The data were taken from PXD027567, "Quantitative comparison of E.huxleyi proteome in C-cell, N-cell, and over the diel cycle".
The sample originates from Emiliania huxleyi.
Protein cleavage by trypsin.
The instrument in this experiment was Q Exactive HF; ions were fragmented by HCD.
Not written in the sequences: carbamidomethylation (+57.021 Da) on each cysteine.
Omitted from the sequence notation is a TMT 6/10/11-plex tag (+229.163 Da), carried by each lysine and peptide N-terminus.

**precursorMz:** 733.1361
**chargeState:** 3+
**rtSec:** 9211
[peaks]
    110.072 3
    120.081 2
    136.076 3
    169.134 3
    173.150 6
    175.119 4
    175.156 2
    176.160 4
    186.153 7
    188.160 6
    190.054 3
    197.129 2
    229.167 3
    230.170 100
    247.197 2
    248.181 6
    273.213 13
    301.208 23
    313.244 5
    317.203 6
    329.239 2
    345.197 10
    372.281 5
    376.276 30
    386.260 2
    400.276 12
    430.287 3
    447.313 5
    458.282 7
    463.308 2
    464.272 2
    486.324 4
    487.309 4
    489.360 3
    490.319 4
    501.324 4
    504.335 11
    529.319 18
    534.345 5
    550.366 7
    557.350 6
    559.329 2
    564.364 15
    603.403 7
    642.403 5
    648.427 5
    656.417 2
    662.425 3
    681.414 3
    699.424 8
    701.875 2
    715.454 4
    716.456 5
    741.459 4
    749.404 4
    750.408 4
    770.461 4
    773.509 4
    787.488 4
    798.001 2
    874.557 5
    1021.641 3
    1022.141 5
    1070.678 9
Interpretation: AVELGAKPVTGLVQK, 99%
Mods: only the fixed ones | Molecular formula: C92[13C]12H180N21[15N]3O26 | Precursor error: +2.3 ppm | Stretches of unproven order: P8-V9
Matched peaks: y1 +K 376.28 | y2 +Q 504.34 | y3 +V 603.40 | y5 +GL 773.51 | y6 +T 874.56 | y8 +PV 1070.68 | b1 +A 301.21 | b2 +V 400.28 | b3 +E 529.32 | b4 +L 642.40 | b5 +G 699.42 | b6 +A 770.46 | b7(2+) +K 564.36 | b9(2+) +PV 662.43 | b11(2+) +TG 741.46 | b12(2+) +L 798.00 | y2-H2O 486.32 | b5-H2O 681.41 | a1 273.21 | a2 372.28 | a3 501.32 | internal PV-CO 169.13 | internal PV 197.13 | whole tag 230.17